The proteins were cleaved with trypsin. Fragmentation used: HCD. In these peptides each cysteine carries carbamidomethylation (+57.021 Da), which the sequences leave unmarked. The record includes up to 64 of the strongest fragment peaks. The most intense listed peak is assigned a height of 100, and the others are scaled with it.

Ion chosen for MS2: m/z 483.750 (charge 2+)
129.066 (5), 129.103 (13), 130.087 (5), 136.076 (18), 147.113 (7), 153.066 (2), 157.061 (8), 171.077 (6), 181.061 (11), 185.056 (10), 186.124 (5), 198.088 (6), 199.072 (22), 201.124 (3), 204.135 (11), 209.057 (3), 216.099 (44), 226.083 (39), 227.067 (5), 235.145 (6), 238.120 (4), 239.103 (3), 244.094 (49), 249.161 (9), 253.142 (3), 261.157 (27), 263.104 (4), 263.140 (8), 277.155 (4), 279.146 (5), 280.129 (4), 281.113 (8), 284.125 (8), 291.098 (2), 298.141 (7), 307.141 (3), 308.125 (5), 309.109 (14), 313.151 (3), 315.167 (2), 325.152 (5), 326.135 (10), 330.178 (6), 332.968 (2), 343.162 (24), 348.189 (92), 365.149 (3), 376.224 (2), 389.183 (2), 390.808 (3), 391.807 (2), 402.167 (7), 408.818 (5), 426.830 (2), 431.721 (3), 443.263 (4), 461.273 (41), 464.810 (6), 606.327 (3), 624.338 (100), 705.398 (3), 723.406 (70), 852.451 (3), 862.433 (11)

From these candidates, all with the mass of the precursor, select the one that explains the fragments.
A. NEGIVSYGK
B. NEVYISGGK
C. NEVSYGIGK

Answer: B
Matching the b and y ions to the spectrum gives 6 for A, 10 for B and 7 for C.

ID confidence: very strong
Ions assigned:
- y1-H2O, 129.10
- y1-NH3, 130.09
- immonium Y, 136.08
- y1, 147.11
- y2-H2O, 186.12
- internal IS, 201.12
- y2, 204.14
- a2, 216.10
- b2-H2O, 226.08
- b2-NH3, 227.07
- internal VY-CO, 235.15
- b2, 244.09
- internal YI-CO, 249.16
- y3, 261.16
- internal VY, 263.14
- internal YI, 277.16
- a3, 315.17
- b3-H2O, 325.15
- b3-NH3, 326.14
- y4-H2O, 330.18
- b3, 343.16
- y4, 348.19
- internal VYI, 376.22
- y5-H2O, 443.26
- y5, 461.27
- y6-H2O, 606.33
- y6, 624.34
- y7-H2O, 705.40
- y7, 723.41
- y8, 852.45